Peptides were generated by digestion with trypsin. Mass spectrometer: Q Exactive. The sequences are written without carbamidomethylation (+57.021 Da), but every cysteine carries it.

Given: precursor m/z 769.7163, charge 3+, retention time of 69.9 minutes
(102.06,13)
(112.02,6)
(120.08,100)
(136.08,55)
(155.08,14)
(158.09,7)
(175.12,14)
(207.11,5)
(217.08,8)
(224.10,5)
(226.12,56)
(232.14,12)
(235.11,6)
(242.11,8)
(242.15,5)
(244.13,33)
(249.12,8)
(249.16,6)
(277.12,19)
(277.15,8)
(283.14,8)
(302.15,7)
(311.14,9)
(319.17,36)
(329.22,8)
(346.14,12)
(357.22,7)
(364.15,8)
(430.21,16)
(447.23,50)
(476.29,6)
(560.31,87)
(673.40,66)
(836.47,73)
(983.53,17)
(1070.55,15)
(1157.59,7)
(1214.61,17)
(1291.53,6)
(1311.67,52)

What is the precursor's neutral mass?
2306.127 Da, obtained as 3 × (m/z − 1.00728).

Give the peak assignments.
102.06  imm(E)
120.08  imm(F)
136.08  imm(Y)
155.08  internal PG
158.09  y1-NH3
175.12  y1
207.11  internal FS-CO
217.08  internal SE
224.10  internal PGS-H2O
226.12  b3-H2O
232.14  y2
235.11  internal FS
242.11  internal PGS
242.15  internal IQ
244.13  b3
249.12  internal EF-CO
249.16  internal YL-CO
277.12  internal EF
277.15  internal YL
283.14  internal FY-CO
302.15  y3-NH3
311.14  internal FY
319.17  y3
329.22  a4
346.14  internal FSE-H2O
357.22  b4
364.15  internal FSE
430.21  y4-NH3
447.23  y4
560.31  y5
673.40  y6
836.47  y7
983.53  y8
1157.59  y10
1214.61  y11
1311.67  y12

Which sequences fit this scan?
{"GSVIFSEFEPGSSFYLIQSGR": "99%"}

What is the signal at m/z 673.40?
Peak m/z 673.40 -> y6: the last 6 residues (LIQSGR), charge 1+.

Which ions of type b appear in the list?
b3 and b4.

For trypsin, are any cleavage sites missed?
None.